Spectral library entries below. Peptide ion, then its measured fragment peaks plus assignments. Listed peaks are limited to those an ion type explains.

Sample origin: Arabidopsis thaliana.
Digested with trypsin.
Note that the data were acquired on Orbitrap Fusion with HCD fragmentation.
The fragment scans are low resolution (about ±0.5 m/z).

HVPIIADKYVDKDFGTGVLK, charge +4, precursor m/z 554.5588
209.12 / 94% <a2>; 237.13 / 100% <b2>; 260.19 / 22% <y2>
447.36 / 33% <b4>; 448.42 / 13% <b4 M+1>; 517.44 / 12% <y5>
560.34 / 19% <b5>; 561.41 / 9% <b5 M+1>; 574.28 / 34% <y6>
575.36 / 9% <y6 M+1>; 589.83 / 10% <y11 2+>; 660.50 / 42% <y18 3+>
671.57 / 40% <y12 2+>; 721.42 / 31% <y7>; 722.55 / 13% <y7 M+1>
746.36 / 11% <b7>; 828.64 / 57% <y15 2+>; 836.51 / 17% <y8>
884.92 / 20% <y16 2+>; 941.54 / 18% <y17 2+>; 1079.48 / 13% <y10>
1080.52 / 8% <y10 M+1>
P(correct): 0.99